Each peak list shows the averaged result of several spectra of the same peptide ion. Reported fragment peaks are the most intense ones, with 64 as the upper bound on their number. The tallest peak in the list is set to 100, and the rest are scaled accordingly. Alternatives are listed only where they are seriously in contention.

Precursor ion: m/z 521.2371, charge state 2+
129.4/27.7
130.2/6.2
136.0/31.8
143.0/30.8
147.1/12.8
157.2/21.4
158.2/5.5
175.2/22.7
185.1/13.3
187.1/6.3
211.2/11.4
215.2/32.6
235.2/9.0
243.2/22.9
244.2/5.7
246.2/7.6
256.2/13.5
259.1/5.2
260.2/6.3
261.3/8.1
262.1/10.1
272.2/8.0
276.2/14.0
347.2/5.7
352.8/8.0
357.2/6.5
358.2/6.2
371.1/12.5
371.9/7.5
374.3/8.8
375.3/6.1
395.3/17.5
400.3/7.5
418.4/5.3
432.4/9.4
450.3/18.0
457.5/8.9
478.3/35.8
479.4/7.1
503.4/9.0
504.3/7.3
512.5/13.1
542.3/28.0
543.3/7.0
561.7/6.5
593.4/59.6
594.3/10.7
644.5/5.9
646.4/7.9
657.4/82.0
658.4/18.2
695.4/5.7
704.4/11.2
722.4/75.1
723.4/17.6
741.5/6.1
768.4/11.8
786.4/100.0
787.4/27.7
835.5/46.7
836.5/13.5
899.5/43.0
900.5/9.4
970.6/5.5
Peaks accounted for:
* 175.2 = y1
* 395.3 = y3
* 542.3 = y4
* 657.4 = y5
* 786.4 = y6
* 899.5 = y7
* 450.3 = y7 2+
* 970.6 = y8
* 143.0 = b2
* 256.2 = b3
* 704.4 = b7
* 157.2 = y1-H2O
* 768.4 = y6-H2O
* 357.2 = a4
* 512.5 = p-H2O 2+
* 136.0 = immonium Y
* 543.3 = y4 isotope
* 658.4 = y5 isotope
* 787.4 = y6 isotope
* 900.5 = y7 isotope
Call: AALEDM[+15.9949]GYR (99%)
Modifications: oxidation on M6; Matched intensity: 46%; Bond coverage: 8 of 8; Order not shown by the fragments: none

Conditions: Biological source: Zea mays. Fragmentation used: HCD. Fragment masses are of low resolution, good to about 0.5 m/z.